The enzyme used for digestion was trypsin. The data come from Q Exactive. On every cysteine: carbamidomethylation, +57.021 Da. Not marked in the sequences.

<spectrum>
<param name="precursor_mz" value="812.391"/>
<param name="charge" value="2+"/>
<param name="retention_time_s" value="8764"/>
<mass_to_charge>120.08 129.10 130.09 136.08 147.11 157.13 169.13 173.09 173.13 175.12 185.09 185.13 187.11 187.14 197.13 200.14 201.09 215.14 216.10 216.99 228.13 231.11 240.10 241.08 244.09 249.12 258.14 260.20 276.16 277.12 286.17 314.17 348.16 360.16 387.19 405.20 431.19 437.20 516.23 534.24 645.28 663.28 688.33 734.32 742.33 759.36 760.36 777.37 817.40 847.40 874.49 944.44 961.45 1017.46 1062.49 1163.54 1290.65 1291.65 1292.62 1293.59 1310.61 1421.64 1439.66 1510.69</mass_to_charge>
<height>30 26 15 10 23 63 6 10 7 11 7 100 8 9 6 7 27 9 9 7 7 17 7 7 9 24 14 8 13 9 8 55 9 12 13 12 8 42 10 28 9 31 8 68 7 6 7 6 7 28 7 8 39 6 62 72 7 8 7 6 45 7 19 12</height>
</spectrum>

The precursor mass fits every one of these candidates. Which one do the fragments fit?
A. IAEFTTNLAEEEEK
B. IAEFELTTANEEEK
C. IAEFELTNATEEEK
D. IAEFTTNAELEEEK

A - IAEFTTNLAEEEEK. b and y ions matched: 16 for A, 10 for B, 10 for C and 14 for D.

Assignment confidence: 99%
Explained peaks:
- F immonium, 120.08
- y1-H2O, 129.10
- y1-NH3, 130.09
- y1, 147.11
- a2, 157.13
- int. AE-CO, 173.09
- b2, 185.13
- int. NL-CO, 200.14
- int. AE, 201.09
- int. TN, 216.10
- int. NL, 228.13
- int. FT-H2O, 231.11
- int. FT, 249.12
- y2-H2O, 258.14
- y2, 276.16
- int. EF, 277.12
- a3, 286.17
- b3, 314.17
- int. AEF, 348.16
- y3-H2O, 387.19
- y3, 405.20
- y4-H2O, 516.23
- y4, 534.24
- y5-H2O, 645.28
- y5, 663.28
- y6, 734.32
- b7-H2O, 759.36
- b7-NH3, 760.36
- b7, 777.37
- y7, 847.40
- y8, 961.45
- y9, 1062.49
- y10, 1163.54
- y11-NH3, 1293.59
- y11, 1310.61
- y12-H2O, 1421.64
- y12, 1439.66
- y13, 1510.69